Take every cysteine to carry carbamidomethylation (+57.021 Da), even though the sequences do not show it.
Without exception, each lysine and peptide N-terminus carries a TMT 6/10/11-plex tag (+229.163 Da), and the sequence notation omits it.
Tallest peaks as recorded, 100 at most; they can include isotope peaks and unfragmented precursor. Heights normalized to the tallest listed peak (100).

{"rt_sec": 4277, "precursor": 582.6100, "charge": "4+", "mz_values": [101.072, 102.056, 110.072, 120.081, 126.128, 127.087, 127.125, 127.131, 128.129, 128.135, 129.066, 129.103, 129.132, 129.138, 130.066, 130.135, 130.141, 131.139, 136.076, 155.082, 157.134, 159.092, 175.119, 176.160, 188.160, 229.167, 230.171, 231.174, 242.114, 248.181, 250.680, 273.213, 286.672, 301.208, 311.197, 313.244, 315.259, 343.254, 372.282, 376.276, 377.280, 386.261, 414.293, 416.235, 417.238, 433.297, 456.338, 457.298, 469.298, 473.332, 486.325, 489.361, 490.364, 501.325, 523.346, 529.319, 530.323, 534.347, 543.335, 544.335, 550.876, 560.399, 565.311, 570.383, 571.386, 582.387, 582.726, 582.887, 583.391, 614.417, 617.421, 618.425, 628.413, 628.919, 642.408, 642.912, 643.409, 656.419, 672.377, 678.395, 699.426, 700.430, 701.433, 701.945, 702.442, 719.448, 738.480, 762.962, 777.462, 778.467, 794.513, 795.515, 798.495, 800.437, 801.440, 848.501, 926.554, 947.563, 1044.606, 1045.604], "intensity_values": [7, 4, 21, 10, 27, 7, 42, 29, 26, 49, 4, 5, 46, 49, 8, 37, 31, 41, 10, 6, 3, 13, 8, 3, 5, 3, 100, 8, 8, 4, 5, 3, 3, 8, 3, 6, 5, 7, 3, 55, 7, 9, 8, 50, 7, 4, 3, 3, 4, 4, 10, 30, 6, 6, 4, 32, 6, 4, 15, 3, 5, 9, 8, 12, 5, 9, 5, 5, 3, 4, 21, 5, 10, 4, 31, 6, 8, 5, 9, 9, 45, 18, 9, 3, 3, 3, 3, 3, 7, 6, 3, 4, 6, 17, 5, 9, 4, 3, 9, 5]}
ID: ADILGVQKPGSWGALK
Conf.: 99%
Molecular formula: C99[13C]12H182N23[15N]3O27; Calculated monoisotopic mass: 2326.3981 Da; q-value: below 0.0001; Protein match: EH domain-binding protein 1-like protein 1 (Ehbp1l1, Q99MS7); Position in protein: 1064-1079; Species: Mus musculus; Neutral mass: 2326.411 Da
Annotation: y1 at 376.276; y2 at 489.361; y3 at 560.399; y4 at 617.421; y8 at 1044.606; b1 at 301.208; b2 at 416.235; b3 at 529.319; b4 at 642.408; b5 at 699.426; b6 at 798.495; b7 at 926.554; b10++ at 719.448; b11++ at 762.962; a1 at 273.213; a3 at 501.325; int(PG-CO) at 127.087; int(GA) at 129.066; int(PG) at 155.082; int(PGS) at 242.114; int(QK) at 486.325; Q immonium at 101.072; W immonium at 159.092; intact tag at 230.171; reporter at 126.128; reporter at 127.125; reporter at 127.131; reporter at 128.129; reporter at 128.135; reporter at 129.132; reporter at 129.138; reporter at 130.135; reporter at 130.141; reporter at 131.139; intact tag iso1 at 231.174; y1 iso1 at 377.280; b2 iso1 at 417.238; y2 iso1 at 490.364; b3 iso1 at 530.323; y4 iso1 at 618.425; b4 iso1 at 643.409; b5 iso1 at 700.430; b5 iso2 at 701.433; b5 iso3 at 702.442; y8 iso1 at 1045.604

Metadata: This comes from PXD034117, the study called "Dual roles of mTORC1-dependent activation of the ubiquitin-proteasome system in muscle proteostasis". Sample organism: Mus musculus. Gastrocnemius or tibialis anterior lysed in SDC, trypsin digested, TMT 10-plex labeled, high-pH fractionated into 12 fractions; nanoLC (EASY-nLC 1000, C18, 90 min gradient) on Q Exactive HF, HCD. Recorded for this sample: material: skeletal muscle. The proteins were cleaved with trypsin. The instrument was Q Exactive HF.